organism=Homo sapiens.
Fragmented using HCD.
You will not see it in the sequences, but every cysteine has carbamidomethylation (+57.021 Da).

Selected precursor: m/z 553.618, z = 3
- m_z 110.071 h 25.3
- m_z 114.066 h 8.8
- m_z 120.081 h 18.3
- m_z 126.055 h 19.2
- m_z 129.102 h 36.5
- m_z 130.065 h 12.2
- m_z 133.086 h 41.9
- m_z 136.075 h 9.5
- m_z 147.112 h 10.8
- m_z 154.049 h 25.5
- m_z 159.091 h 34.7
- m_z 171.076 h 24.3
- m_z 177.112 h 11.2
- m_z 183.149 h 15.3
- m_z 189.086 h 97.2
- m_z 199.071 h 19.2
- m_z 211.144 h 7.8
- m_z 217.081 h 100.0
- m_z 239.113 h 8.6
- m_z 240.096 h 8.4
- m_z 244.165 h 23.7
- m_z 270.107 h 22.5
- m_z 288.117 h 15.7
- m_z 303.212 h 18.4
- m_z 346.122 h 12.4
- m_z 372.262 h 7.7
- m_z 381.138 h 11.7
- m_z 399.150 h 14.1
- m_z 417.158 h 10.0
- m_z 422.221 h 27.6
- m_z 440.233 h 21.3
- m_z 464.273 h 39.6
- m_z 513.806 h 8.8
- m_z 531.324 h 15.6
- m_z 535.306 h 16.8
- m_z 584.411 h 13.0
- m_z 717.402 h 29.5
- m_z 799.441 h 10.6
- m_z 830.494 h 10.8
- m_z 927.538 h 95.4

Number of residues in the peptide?
Residues: 14.

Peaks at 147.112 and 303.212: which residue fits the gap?
The spacing comes out at 156.100. That corresponds to arginine (R), residue mass 156.101.

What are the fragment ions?
129.102 = y1-H2O, 147.112 = y1, 159.091 = imm. W, 183.149 = internal PL-CO, 189.086 = a2, 199.071 = b2-H2O, 211.144 = internal PL, 217.081 = b2, 270.107 = internal EAS-H2O, 288.117 = internal EAS, 303.212 = y2, 346.122 = b3, 399.150 = b4-H2O, 417.158 = b4, 464.273 = y7++, 513.806 = y8++, 531.324 = y4, 717.402 = y5, 830.494 = y6, 927.538 = y7

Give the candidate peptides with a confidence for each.
SEEASEVPLWLDRK
Assignment confidence: 0.99

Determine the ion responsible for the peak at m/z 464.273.
m/z 464.273 is identified as y7++, representing the last 7 residues (PLWLDRK), charge 2+.

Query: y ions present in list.
y1, y2, y4, y5, y6, y7 and y8.

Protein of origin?
Seizure 6-like protein (SEZ6L, Q9BYH1), residues 176 to 189.

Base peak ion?
Ion b2 is the peak at m/z 217.081: the first 2 residues (SE), charge 1+.